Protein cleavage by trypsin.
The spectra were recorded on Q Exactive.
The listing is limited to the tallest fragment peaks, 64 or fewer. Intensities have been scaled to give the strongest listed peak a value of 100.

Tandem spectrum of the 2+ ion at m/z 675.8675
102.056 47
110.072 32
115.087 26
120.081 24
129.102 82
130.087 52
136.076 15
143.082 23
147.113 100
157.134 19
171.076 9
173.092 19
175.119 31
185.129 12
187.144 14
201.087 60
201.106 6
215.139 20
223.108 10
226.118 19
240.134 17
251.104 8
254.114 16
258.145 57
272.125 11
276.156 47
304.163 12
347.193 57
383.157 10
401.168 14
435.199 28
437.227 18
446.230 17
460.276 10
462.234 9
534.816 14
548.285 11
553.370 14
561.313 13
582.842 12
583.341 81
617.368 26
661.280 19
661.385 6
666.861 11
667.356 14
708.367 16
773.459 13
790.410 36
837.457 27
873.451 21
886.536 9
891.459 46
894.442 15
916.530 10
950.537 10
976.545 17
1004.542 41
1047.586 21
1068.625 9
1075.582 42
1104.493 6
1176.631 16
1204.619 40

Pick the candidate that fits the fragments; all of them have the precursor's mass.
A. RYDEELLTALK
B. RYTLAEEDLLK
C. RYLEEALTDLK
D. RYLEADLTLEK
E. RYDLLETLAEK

E, namely RYDLLETLAEK. How many b and y ions match? 4 for A, 2 for B, 2 for C, 4 for D and 13 for E.

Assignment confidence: 0.99
Annotation: y1 147.113, y2 276.156, y3 347.193, y4 460.276, y8 916.530, b3 435.199, b4 548.285, b6 790.410, b7 891.459, b7^2+ 446.230, b8 1004.542, b9 1075.582, b10 1204.619, y1-H2O 129.102, y1-NH3 130.087, y2-H2O 258.145, b7-H2O 873.451, b7-H2O^2+ 437.227, a8 976.545, a9 1047.586, a10 1176.631, parent-H2O^2+ 666.861, parent-NH3^2+ 667.356, int. LA-CO 157.134, int. AE-CO 173.092, int. LA 185.129, int. TL-CO 187.144, int. AE 201.087, int. TL 215.139, Imm-E 102.056, Imm-Y 136.076